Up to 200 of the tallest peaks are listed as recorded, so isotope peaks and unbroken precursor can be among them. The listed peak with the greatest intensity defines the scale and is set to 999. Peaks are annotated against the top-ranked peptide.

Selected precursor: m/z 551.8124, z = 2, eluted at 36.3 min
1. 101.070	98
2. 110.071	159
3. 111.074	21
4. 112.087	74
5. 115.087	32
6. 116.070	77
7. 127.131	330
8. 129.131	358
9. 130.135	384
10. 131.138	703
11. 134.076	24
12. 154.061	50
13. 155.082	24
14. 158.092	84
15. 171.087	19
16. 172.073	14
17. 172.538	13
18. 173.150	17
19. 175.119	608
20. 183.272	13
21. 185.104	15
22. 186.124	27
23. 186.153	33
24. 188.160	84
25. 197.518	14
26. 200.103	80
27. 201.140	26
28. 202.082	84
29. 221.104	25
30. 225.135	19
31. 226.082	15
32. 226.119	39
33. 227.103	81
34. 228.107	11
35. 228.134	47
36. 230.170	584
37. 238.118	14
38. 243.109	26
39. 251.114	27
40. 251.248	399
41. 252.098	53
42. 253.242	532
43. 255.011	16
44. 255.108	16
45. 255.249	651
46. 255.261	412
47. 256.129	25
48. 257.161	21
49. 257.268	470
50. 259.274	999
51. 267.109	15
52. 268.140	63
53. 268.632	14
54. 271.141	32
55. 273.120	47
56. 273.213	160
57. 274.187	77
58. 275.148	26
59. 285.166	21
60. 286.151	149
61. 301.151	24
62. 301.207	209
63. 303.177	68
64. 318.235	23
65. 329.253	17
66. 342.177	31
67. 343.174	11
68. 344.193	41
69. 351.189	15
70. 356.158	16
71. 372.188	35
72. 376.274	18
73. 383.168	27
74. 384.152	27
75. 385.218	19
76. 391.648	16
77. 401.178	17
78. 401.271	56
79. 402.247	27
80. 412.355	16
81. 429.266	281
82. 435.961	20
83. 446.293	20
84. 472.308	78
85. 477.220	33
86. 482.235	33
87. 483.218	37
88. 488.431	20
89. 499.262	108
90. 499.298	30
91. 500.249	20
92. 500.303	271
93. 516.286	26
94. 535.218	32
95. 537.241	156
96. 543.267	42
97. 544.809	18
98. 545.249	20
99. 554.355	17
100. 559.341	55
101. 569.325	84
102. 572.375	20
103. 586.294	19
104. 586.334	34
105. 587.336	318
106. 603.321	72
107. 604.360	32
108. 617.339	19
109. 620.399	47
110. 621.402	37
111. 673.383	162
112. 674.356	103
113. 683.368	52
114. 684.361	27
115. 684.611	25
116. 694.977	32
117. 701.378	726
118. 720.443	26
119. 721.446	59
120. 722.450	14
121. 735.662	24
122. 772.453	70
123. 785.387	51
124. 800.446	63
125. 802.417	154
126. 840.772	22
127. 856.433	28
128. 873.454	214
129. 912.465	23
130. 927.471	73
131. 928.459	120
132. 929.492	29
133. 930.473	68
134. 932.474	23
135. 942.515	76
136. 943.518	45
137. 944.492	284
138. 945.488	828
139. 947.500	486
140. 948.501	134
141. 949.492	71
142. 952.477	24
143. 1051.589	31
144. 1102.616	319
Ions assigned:
  101.070 imm(Q)
  112.087 imm(R-NH3)
  127.131 reporter
  129.131 reporter
  130.135 reporter
  131.138 reporter
  158.092 y_1-NH3
  175.119 y_1
  230.170 tag ion
  255.108 int(ASN-H2O)
  273.120 int(ASN)
  273.213 a_1
  285.166 y_2-H2O
  286.151 y_2-NH3
  301.151 int(SNV)
  301.207 b_1
  303.177 y_2
  342.177 int(NVQ)
  372.188 int(ASNV)
  385.218 y_3-NH3
  401.178 int(QASN)
  401.271 a_2
  402.247 y_3
  429.266 b_2
  472.308 a_3
  499.262 y_4-NH3
  500.303 b_3
  516.286 y_4
  559.341 a_4
  569.325 b_4-H2O
  586.294 y_5-NH3
  587.336 b_4
  603.321 y_5
  673.383 a_5
  674.356 y_6
  683.368 b_5-H2O
  701.378 b_5
  772.453 a_6
  785.387 y_7-NH3
  800.446 b_6
  802.417 y_7
  1102.616 precursor
Best match: (+229.16)-AQASNVQR
ID confidence: 99%
Alternative assignments: none
Modifications: a TMT 6/10/11-plex tag on the N-terminus | Calculated mass: 1101.6094 Da | Precursor mass error: +0.8 ppm | Explained intensity: 45% | Bonds covered: 7 of 7 | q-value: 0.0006 | Precursor neutral mass: 1101.610 Da

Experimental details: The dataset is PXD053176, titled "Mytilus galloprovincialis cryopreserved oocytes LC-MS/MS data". The origin of the sample is Mytilus galloprovincialis. Recorded for this sample: material: oocytes; multiplexed conditions: seawater control, DMSO 1.5 M, ethylene glycol 1.5 M, each cryoprotectant with flash freezing or monitored slow freezing; fraction: 2. The protease here was trypsin. Measured on LTQ Orbitrap Elite.